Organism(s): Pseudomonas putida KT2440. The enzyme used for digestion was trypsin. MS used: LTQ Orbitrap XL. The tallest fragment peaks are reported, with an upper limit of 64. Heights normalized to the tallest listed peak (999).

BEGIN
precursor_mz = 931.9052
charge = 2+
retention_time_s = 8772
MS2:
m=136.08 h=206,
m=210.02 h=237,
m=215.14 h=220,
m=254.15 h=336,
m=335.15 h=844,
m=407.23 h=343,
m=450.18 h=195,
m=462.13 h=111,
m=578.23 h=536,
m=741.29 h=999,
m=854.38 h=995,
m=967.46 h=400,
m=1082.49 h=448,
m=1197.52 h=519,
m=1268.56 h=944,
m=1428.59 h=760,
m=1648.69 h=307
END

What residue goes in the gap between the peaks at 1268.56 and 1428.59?
The residue mass of cysteine (C) with carbamidomethylation is 160.03, which matches the gap of 160.03.

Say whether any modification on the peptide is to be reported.
Yep: carbamidomethylation on C5 and carbamidomethylation on C14.

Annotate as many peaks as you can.
y2 +C(+57.02)R = 335.15, y3 +D = 450.18, y4 +Q = 578.23, y5 +Y = 741.29, y6 +L = 854.38, y7 +I = 967.46, y8 +D = 1082.49, y9 +D = 1197.52, y10 +A = 1268.56, y11 +C(+57.02) = 1428.59, b2 +LT = 215.14, b3-H2O = 254.15, internal C(+57.02)ADD = 462.13, immonium Y = 136.08

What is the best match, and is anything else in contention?
LTGYC(+57.02)ADDILYQDC(+57.02)R
Conf.: 99%

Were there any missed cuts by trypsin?
It has none.